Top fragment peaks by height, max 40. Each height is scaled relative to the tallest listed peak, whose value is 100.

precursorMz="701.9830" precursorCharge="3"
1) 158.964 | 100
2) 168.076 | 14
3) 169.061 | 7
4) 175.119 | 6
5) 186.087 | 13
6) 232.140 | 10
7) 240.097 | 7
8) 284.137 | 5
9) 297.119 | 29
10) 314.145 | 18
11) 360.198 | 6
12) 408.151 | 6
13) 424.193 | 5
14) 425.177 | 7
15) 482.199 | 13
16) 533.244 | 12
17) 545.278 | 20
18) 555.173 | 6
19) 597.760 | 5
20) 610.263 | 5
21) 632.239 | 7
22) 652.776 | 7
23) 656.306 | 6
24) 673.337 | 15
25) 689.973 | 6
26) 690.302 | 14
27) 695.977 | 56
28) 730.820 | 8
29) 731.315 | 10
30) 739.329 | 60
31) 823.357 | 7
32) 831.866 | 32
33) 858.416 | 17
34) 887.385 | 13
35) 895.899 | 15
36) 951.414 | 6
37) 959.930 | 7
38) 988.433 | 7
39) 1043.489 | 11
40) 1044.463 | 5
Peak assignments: 175.119 is y1, 232.140 is y2, 360.198 is y3, 545.278 is y5, 673.337 is y6, 858.416 is y8, 1043.489 is y10, 597.760 is y11^2+, 739.329 is y13^2+, 831.866 is y15^2+, 895.899 is y16^2+, 959.930 is y17^2+, 988.433 is y18^2+, 186.087 is b2, 314.145 is b3, 656.306 is y6-NH3, 730.820 is y13-NH3^2+, 823.357 is y15-NH3^2+, 887.385 is y16-NH3^2+, 951.414 is y17-NH3^2+, 168.076 is b2-H2O, 169.061 is b2-NH3, 297.119 is b3-NH3, 424.193 is b4-H2O, 425.177 is b4-NH3, 482.199 is b5-NH3, 610.263 is b6-NH3, 695.977 is precursor-H2O^3+, 284.137 is internal-PW, 731.315 is y13-NH3^2+ 13C
ID: QGQQGQPWEGQGQQGQQGR, carrying a sodium ion in place of a proton (+21.982 Da) at an undetermined site
Est. probability: 90%

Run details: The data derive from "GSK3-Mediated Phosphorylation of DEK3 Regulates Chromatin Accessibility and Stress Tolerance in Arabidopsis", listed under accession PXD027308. The sample comes from Arabidopsis thaliana. Experimental condition: material: seedling nuclei; time: 10 days old; genotype: DEK3 T313D-GFP (phospho-mimic); treatment: GFP immunoprecipitation; extract: anti-GFP pull-down of cross-linked nuclear extract. Enzyme: trypsin. The measurements used Q Exactive as the mass spectrometer and HCD for fragmentation.